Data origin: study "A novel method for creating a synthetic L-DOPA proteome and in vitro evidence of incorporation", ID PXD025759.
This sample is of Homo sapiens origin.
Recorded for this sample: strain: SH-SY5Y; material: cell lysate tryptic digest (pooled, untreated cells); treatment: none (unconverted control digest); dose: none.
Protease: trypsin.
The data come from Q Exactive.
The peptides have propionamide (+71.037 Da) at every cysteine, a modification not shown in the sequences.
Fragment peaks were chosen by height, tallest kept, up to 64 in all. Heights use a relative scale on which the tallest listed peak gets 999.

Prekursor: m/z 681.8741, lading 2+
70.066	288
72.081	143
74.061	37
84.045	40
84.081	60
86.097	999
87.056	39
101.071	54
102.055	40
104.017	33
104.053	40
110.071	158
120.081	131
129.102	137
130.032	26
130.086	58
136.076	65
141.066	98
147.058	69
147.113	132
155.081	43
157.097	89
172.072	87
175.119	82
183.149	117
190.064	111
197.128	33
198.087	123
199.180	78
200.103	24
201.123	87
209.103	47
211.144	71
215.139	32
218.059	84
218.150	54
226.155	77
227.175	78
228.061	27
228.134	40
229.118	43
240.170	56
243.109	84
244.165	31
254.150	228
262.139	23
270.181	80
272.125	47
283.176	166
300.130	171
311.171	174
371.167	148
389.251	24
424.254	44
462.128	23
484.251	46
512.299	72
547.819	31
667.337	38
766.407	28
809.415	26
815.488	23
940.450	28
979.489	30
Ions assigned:
y1+ 175.119
y3+ 389.251
y5+ 667.337
y6+ 766.407
b2+ 172.072
b3+ 243.109
b4+ 300.130
b5+ 371.167
b6+ 484.251
int AAG 200.103
immonium V 72.081
immonium T 74.061
immonium L/I 86.097
immonium Y 136.076
Possible sequences:
  [Carbamyl]-GAAGALLVYDITR (confidence 0.90)
Mods: carbamylation on the N-terminus; Monoisotopic mass: 1361.7303 Da; Precursor mass error: +2.4 ppm; Observed mass: 1361.734 Da